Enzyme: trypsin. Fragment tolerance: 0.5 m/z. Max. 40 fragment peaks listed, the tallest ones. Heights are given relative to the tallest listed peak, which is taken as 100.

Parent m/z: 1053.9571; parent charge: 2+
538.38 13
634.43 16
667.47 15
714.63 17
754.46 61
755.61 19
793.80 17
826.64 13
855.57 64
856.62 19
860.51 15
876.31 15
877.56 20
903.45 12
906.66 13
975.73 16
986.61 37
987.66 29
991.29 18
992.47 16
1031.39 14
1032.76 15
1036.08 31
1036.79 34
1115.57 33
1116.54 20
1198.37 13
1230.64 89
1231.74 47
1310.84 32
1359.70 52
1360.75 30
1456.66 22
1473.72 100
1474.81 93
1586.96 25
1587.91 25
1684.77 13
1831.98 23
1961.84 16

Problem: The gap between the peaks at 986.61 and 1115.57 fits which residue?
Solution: Between the peaks lies a gap of 128.96, matching glutamate (E), for which the residue mass is 129.04.

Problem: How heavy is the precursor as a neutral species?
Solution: Neutral mass = 2 × (m/z − 1.00728) = 2105.900 Da.

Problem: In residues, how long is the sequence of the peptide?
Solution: Peptide length = 17 residues.

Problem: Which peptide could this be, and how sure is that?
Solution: LYDEINEDEMTSEDYLK
How sure: 99%

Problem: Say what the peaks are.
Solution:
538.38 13 y4
634.43 16 b5
667.47 15 y5
714.63 17 ?
754.46 61 y6
755.61 19 y6 iso1
793.80 17 ?
826.64 13 ?
855.57 64 y7
856.62 19 y7 iso1
860.51 15 b7-NH3
876.31 15 ?
877.56 20 b7
903.45 12 ?
906.66 13 ?
975.73 16 ?
986.61 37 y8
987.66 29 y8 iso1
991.29 18 ?
992.47 16 ?
1031.39 14 ?
1032.76 15 ?
1036.08 31 ?
1036.79 34 ?
1115.57 33 y9
1116.54 20 y9 iso1
1198.37 13 ?
1230.64 89 y10
1231.74 47 y10 iso1
1310.84 32 ?
1359.70 52 y11
1360.75 30 y11 iso1
1456.66 22 y12-NH3
1473.72 100 y12
1474.81 93 y12 iso1
1586.96 25 y13
1587.91 25 y13 iso1
1684.77 13 b14
1831.98 23 ?
1961.84 16 ?

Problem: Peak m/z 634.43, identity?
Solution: The signal at m/z 634.43 corresponds to b5, namely the first 5 residues (LYDEI), charge 1+.

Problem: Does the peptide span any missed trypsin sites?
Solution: None were missed.

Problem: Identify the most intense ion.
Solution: Assignment for m/z 1473.72: y12, i.e. the last 12 residues (NEDEMTSEDYLK), charge 1+.

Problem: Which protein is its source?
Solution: Uncharacterized protein (NWMN_1374, A0A0H3KCT4), residues 189 to 205.